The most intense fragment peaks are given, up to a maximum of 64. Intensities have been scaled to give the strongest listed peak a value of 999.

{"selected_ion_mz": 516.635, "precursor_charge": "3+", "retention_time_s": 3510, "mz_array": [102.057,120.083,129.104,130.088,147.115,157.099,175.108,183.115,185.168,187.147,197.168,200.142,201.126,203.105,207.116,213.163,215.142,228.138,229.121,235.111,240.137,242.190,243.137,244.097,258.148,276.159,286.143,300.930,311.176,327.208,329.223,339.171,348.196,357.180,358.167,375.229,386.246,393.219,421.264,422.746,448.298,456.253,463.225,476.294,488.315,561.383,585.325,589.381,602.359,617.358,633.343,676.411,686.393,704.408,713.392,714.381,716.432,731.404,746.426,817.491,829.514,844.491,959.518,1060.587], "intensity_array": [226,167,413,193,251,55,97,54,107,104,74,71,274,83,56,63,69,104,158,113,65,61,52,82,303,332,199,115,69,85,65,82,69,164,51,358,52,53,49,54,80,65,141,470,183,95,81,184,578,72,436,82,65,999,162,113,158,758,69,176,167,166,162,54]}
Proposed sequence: KISFLDIENLVEK
Posterior probability: 99%
Modifications: none
Calculated monoisotopic mass: 1546.8607 Da
Share of listed intensity explained: 81%
Bonds covered: 11 of 12
Source protein: 1-deoxy-D-xylulose 5-phosphate reductoisomerase (dxr, A0A2X0S552)
Neutral mass: 1546.883 Da
Order taken from the database: K1-I2
Ions assigned:
102.057: imm(E)
120.083: imm(F)
129.104: y(1)-H2O
130.088: y(1)-NH3
147.115: y(1)
183.115: int IS-H2O
185.168: int LV-CO
200.142: int NL-CO
201.126: int IS
207.116: int SF-CO
213.163: int LV
215.142: int IE-CO
228.138: int NL
229.121: int LD
235.111: int SF
242.190: b(2)
243.137: int IE
244.097: int EN
258.148: y(2)-H2O
276.159: y(2)
327.208: int NLV
329.223: b(3)
339.171: int IEN-H2O
348.196: int ISF
357.180: int IEN
358.167: int DIE
375.229: y(3)
422.746: y(7)²⁺
448.298: a(4)
456.253: int ENLV
463.225: int SFLD
476.294: b(4)
488.315: y(4)
561.383: a(5)
589.381: b(5)
602.359: y(5)
676.411: a(6)
686.393: b(6)-H2O
704.408: b(6)
713.392: y(6)-H2O
714.381: y(6)-NH3
731.404: y(6)
817.491: b(7)
844.491: y(7)
959.518: y(8)
1060.587: b(9)

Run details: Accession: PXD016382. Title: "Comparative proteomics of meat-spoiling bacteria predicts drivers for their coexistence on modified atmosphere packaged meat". Sample conditions: material: bacterial cells; medium: meat simulation medium; time: exponential growth phase. Proteolytic enzyme: trypsin. The fragmentation method was HCD, and the measurements were made on Q Exactive HF-X.